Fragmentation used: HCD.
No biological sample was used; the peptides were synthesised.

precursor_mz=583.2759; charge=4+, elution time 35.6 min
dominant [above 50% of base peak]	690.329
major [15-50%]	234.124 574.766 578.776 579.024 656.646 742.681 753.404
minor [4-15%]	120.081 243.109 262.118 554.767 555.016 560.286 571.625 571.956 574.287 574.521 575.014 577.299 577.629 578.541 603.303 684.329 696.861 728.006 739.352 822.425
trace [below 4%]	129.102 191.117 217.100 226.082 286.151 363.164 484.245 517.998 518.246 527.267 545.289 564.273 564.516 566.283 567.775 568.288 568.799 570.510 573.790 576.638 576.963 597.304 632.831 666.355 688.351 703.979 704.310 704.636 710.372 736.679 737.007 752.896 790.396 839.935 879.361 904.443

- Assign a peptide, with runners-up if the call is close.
  NFTC[+57.0215]EVC[+57.0215]GKVFNAHYNLTR, 99%

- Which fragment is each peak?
  y5 666.355
y9²⁺ 568.288
y12²⁺ 710.372
y13²⁺ 790.396
y13³⁺ 527.267
y14²⁺ 839.935
y14³⁺ 560.286
y15²⁺ 904.443
y15³⁺ 603.303
y16³⁺ 656.646
y17³⁺ 690.329
y17⁴⁺ 517.998
y18³⁺ 739.352
y18⁴⁺ 554.767
b2 262.118
b3 363.164
a2 234.124
prec-H2O⁴⁺ 578.776
prec-NH3⁴⁺ 579.024
imm. F 120.081
y17⁴⁺ 13C 518.246
y18⁴⁺ 13C 555.016